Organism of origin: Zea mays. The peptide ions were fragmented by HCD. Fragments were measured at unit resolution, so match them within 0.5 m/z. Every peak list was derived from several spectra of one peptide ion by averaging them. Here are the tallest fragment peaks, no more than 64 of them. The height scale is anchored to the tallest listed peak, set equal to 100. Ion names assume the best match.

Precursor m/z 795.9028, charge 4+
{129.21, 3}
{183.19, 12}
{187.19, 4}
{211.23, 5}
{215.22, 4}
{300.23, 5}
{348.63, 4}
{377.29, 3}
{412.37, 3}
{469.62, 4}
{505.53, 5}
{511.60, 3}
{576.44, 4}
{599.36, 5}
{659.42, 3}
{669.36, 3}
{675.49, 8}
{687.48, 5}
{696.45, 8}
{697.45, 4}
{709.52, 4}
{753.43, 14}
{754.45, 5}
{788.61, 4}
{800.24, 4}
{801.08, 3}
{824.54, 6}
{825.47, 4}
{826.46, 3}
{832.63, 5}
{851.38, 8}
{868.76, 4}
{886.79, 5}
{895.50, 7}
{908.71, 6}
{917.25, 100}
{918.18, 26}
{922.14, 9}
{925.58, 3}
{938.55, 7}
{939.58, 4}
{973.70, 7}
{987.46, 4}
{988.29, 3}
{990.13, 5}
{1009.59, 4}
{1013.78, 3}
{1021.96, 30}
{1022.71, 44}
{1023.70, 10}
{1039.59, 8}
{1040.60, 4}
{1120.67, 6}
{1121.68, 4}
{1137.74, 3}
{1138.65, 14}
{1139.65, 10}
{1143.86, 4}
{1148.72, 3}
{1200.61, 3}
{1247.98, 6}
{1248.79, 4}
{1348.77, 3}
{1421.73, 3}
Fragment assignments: 599.36: y4, 300.23: y4^2, 696.45: y5 +P, 753.43: y6 +G, 377.29: y6^2, 824.54: y7 +A, 895.50: y8 +A, 1421.73: y14, 917.25: y18^2, 973.70: y19^2 +L, 1021.96: y20^2 +P, 215.22: b2 +LT, 687.48: b6, 1039.59: b10, 1138.65: b11 +V, 1348.77: b13 +PL, 1143.86: b23^2, 669.36: b6-H2O, 1120.67: b11-H2O, 187.19: a2, 659.42: a6, 697.45: y5 isotope, 754.45: y6 isotope, 1040.60: b10 isotope, 1121.68: b11-H2O isotope, 1139.65: b11 isotope
Assignment: LTFTSHPPASVPLPSARPLSGGDAAGPYC[Carbamidomethyl]TR 99%
Molecular formula: C140H218N40O43S; Calculated monoisotopic mass: 3179.5822 Da; Share of listed intensity explained: 53%; Backbone bonds with an ion: 12 of 30